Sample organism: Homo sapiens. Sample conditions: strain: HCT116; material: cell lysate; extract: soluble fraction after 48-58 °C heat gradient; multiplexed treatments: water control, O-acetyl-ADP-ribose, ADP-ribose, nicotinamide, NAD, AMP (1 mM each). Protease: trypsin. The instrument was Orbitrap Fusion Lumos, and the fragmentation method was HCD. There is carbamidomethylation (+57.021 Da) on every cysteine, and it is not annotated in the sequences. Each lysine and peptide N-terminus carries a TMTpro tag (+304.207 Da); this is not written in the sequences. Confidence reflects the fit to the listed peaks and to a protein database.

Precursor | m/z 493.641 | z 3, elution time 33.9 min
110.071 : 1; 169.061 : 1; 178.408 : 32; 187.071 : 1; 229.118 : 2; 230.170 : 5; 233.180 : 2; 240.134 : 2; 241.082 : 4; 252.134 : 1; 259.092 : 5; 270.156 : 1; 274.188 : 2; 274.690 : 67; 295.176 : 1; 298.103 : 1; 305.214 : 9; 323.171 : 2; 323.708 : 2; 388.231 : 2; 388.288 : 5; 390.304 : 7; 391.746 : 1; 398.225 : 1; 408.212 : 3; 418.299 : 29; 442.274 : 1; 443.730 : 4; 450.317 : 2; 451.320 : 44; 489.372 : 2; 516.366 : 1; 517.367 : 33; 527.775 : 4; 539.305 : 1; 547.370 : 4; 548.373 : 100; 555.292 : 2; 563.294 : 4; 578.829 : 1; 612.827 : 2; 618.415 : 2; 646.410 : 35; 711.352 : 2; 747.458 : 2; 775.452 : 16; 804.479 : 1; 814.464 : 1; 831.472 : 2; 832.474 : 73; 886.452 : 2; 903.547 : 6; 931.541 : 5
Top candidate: LVEEGVPK
Est. probability: 99%
Not ruled out: n/a
PTMs: only the fixed ones | Elemental formula: C55[13C]14H117N11[15N]4O19 | Monoisotopic mass: 1477.9001 Da | Species: Homo sapiens | Stretches of unproven order: none
Peak assignments: 451.320 -> y1 | 548.373 -> y2 | 274.690 -> y2++ | 418.299 -> b1 | 517.367 -> b2 | 646.410 -> b3 | 775.452 -> b4 | 832.474 -> b5 | 931.541 -> b6 | 814.464 -> b5-H2O | 390.304 -> a1 | 489.372 -> a2 | 618.415 -> a3 | 747.458 -> a4 | 804.479 -> a5 | 903.547 -> a6 | 169.061 -> internal-EG-H2O | 187.071 -> internal-EG | 229.118 -> internal-VE | 241.082 -> internal-EE-H2O | 259.092 -> internal-EE | 305.214 -> tag ion